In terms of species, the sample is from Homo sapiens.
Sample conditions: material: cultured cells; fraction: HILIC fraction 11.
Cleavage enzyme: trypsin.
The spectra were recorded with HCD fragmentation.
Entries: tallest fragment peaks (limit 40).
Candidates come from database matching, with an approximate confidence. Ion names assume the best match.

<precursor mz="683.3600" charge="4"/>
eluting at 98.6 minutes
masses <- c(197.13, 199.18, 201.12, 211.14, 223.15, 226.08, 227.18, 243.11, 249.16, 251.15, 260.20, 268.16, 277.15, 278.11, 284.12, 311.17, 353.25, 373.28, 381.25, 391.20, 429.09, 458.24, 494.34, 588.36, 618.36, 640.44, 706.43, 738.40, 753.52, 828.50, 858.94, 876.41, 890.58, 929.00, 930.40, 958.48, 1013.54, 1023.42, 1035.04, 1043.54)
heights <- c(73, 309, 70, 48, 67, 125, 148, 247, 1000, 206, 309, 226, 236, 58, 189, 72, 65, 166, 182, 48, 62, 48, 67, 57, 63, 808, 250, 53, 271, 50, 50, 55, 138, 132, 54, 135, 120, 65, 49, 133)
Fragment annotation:
y2 +LK	260.20
y3 +I	373.28
y6 +PAV	640.44
y7 +I	753.52
y8 +H	890.58
y11^2 +GDI	588.36
y18^2	1013.54
b2 +LY	277.15
b3 +N	391.20
a2	249.16
int. PV	197.13
int. IL-CO	199.18
int. IP	211.14
int. IH-CO	223.15
int. IL	227.18
int. IH	251.15
int. PAV	268.16
int. YN	278.11
int. PVN	311.17
int. IPAV	381.25
int. PVNF	458.24
int. PAVIL	494.34
First choice: LYNQ[+0.9840]GKPVNFDDYGDIHIPAVILK
Match confidence: toss-up, 45%
Also possible: LYNQGKPVNFDDYGDIHIPAVILK picked at isotope +1 (long shot, 25%); LYNQGKPVN[+0.9840]FDDYGDIHIPAVILK (long shot, 10%); LYN[+0.9840]QGKPVNFDDYGDIHIPAVILK (long shot, 10%)
Protein: Rho GTPase-activating protein 8 (ARHGAP8, P85298) | Taxon: Homo sapiens | Measured neutral mass: 2729.411 Da